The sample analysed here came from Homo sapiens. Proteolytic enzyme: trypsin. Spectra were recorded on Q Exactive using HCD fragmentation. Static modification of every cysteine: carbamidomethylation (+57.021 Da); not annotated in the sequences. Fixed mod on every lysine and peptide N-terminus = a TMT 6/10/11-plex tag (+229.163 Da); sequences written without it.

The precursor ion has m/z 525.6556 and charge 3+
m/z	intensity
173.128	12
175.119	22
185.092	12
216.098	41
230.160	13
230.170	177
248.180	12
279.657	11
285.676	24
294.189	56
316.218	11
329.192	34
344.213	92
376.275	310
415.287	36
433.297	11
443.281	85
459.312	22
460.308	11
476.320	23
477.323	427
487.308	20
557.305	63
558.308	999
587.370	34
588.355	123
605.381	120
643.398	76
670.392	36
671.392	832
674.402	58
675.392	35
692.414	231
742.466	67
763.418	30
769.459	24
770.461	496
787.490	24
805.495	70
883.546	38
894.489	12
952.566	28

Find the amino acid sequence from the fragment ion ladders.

The precursor appears at m/z 525.6556 with charge 3+; its neutral mass is 1573.945 Da.

y series, C-terminal residue first, counted from water plus a proton (19.018):
y1 376.275: +357.257 = K(+229.16)
y2 477.323: +101.048 = T
y3 605.381: +128.058 = Q
y4 692.414: +87.033 = S
y5 805.495: +113.081 = L/I
Remainder from the last y ion to MH+: 769.46 = a stretch of undetermined residues

b series, reading in from the N-terminus, initial value a proton (1.007):
b1 344.213: +343.206 = N with the terminal +229.16
b2 443.281: +99.068 = V
b3 558.308: +115.027 = D
b4 671.392: +113.084 = L/I
b5 770.461: +99.069 = V
b6 883.546: +113.085 = L/I

The matching sequence is NVDLVLSQTK, which has a calculated mass of 1573.945 Da. The steps do not tell L from I, so the letters chosen there are not shown by the ladders.

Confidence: 0.99
Peak identities: 376.275 = y1; 477.323 = y2; 605.381 = y3; 692.414 = y4; 805.495 = y5; 344.213 = b1; 443.281 = b2; 558.308 = b3; 671.392 = b4; 770.461 = b5; 883.546 = b6; 459.312 = y2-H2O; 230.160 = y2-H2O^2+; 587.370 = y3-H2O; 588.355 = y3-NH3; 294.189 = y3-H2O^2+; 674.402 = y4-H2O; 675.392 = y4-NH3; 787.490 = y5-H2O; 952.566 = b7-H2O; 316.218 = a1; 415.287 = a2; 643.398 = a4; 742.466 = a5; 216.098 = internal-SQ; 230.170 = whole tag